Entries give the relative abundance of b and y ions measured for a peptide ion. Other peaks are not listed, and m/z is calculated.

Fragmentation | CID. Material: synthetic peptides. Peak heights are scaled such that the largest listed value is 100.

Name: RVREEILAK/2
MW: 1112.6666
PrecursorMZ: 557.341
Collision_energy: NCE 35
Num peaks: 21
218.150 10 y2
256.177 4 b2
271.164 9 b4²⁺
331.234 9 y3
335.685 41 b5²⁺
392.227 26 b6²⁺
412.278 35 b3
429.756 3 y7²⁺
444.318 27 y4
448.769 100 b7²⁺
479.290 5 y8²⁺
484.288 87 b8²⁺
541.320 10 b4
573.361 24 y5
670.363 10 b5
702.403 6 y6
783.447 5 b6
858.504 5 y7
896.531 4 b7
957.573 7 y8
967.568 12 b8

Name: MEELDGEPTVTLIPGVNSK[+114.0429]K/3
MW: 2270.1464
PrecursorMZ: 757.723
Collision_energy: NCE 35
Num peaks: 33
261.090 5 b2
389.251 1 y2
390.133 7 b3
422.238 43 y7²⁺
476.283 2 y3
478.780 4 y8²⁺
503.217 4 b4
585.846 2 y10²⁺
590.326 6 y4
618.244 7 b5
635.380 3 y11²⁺
675.265 2 b6
685.904 2 y12²⁺
689.394 4 y5
734.430 22 y13²⁺
746.416 10 y6
798.951 4 y14²⁺
804.308 10 b7
827.462 18 y15²⁺
843.468 100 y7
884.976 14 y16²⁺
901.361 2 b8
956.552 7 y8
1002.408 2 b9
1006.039 28 y18²⁺
1063.028 2 b19²⁺
1069.636 1 y9
1070.560 4 y19²⁺
1101.477 2 b10
1170.684 1 y10
1202.525 4 b11
1315.609 13 b12
1428.693 6 b13

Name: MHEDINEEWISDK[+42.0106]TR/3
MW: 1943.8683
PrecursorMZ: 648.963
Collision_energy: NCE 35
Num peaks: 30
269.107 3 b2
276.167 20 y2
324.669 7 y5²⁺
381.211 19 y6²⁺
398.149 1 b3
435.177 4 b7²⁺
446.272 100 y3
474.251 39 y7²⁺
499.698 13 b8²⁺
513.176 4 b4
538.772 4 y8²⁺
561.299 58 y4
592.737 84 b9²⁺
603.293 6 y9²⁺
626.260 23 b5
660.315 1 y10²⁺
692.796 55 b11²⁺
716.857 2 y11²⁺
740.303 7 b6
750.309 11 b12²⁺
761.415 70 y6
835.362 55 b13²⁺
869.346 10 b7
885.886 48 b14²⁺
907.421 1 y14²⁺
947.495 20 y7
998.388 42 b8
1076.537 3 y8
1184.468 39 b9
1297.552 3 b10

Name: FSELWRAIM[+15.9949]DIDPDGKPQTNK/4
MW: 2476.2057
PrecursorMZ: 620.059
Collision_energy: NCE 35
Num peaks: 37
235.108 5 b2
328.842 1 y9³⁺
364.150 4 b3
386.719 11 y7²⁺
410.211 2 b6²⁺
444.233 1 y8²⁺
445.730 2 b7²⁺
477.234 5 b4
492.759 42 y9²⁺
502.272 3 b8²⁺
529.928 5 y14³⁺
550.273 14 y10²⁺
553.607 3 y15³⁺
575.789 2 b9²⁺
587.315 9 y5
605.640 25 y16³⁺
606.815 13 y11²⁺
633.303 3 b10²⁺
663.314 2 b5
664.328 10 y12²⁺
667.667 65 y17³⁺
689.845 6 b11²⁺
706.010 42 b18³⁺
715.410 2 y6
737.846 23 y13²⁺
739.693 1 b19³⁺
747.358 18 b12²⁺
748.376 100 y19³⁺
772.431 4 y7
777.386 37 y20³⁺
794.388 4 y14²⁺
819.415 2 b6
829.906 5 y15²⁺
853.398 2 b14²⁺
890.452 2 b7
984.511 2 y9
1003.536 3 b8

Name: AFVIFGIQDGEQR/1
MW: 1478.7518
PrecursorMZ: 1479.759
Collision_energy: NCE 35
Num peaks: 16
489.242 100 y4
604.269 7 y5
635.355 5 b6
732.327 3 y6
748.439 7 b7
845.411 2 y7
876.498 3 b8
902.433 13 y8
991.525 2 b9
1048.546 2 b10
1049.501 12 y9
1162.585 6 y10
1177.589 4 b11
1261.654 9 y11
1305.647 3 b12
1408.722 2 y12

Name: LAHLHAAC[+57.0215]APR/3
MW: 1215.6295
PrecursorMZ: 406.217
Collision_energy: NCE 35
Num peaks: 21
185.128 14 b2
252.123 17 y4²⁺
272.172 19 y2
286.669 17 b5²⁺
287.642 11 y5²⁺
322.187 67 b3
323.160 17 y6²⁺
343.209 36 y3
357.706 72 b7²⁺
391.690 17 y7²⁺
437.721 17 b8²⁺
448.232 50 y8²⁺
473.240 6 b9²⁺
503.239 69 y4
516.761 100 y9²⁺
552.280 53 y10²⁺
572.330 17 b5
574.277 28 y5
643.367 3 b6
645.314 17 y6
782.373 11 y7

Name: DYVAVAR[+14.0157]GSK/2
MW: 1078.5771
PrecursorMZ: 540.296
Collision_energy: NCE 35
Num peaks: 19
234.145 2 y2
279.098 49 b2
291.166 5 y3
316.198 2 y6²⁺
351.716 10 y7²⁺
378.166 28 b3
401.251 50 y8²⁺
449.203 24 b4
461.283 8 y4
482.782 49 y9²⁺
532.320 42 y5
548.271 2 b5
619.309 2 b6
631.389 44 y6
702.426 100 y7
789.425 6 b7
801.494 23 y8
846.447 3 b8
933.479 11 b9